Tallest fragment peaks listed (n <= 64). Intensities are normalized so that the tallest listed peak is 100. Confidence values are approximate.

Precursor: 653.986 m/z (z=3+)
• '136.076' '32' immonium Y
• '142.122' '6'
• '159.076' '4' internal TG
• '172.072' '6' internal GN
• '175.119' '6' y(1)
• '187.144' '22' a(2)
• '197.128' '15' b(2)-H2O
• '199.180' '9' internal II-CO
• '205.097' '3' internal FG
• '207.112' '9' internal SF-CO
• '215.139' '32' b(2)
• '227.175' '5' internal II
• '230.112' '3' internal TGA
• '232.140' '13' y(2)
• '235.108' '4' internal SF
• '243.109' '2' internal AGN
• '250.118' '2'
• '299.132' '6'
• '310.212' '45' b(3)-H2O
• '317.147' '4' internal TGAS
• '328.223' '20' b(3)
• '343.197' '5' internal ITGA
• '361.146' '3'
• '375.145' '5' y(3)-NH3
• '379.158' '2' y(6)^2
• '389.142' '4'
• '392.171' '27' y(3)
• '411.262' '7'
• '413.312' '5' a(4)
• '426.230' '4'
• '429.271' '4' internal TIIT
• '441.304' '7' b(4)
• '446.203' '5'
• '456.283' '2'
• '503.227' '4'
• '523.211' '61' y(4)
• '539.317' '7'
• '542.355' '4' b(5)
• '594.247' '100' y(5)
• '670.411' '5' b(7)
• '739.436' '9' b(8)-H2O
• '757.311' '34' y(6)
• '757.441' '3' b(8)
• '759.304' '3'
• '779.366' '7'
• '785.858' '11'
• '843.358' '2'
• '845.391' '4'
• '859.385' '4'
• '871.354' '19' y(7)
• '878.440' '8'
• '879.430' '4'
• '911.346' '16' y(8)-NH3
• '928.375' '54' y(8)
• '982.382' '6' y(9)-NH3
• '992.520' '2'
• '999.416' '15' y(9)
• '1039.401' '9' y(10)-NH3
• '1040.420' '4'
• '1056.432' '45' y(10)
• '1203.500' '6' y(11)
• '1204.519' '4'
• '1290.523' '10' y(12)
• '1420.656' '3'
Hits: {"ITIITGASFGAGNYAMC[+57.0215]GR": "very high"}
Modifications: carbamidomethylation on C17; Elemental formula: C84H134N24O26S2; Calculated monoisotopic mass: 1958.9343 Da; Explained intensity: 87%; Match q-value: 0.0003; Observed mass: 1958.936 Da; Stretches of unproven order: I1-T2, G6-A7

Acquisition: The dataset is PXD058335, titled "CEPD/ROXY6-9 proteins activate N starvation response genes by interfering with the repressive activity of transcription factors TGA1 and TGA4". Species of origin: Arabidopsis thaliana. Experimental condition: strain: Col-0; material: root; treatment: biotin 150 µM, 1 h; extract: streptavidin pull-down of biotinylated proteins. Enzyme used for proteolysis: trypsin. The spectra were recorded on Q Exactive HF. The software merged each recognised isotope cluster into one peak at charge 1.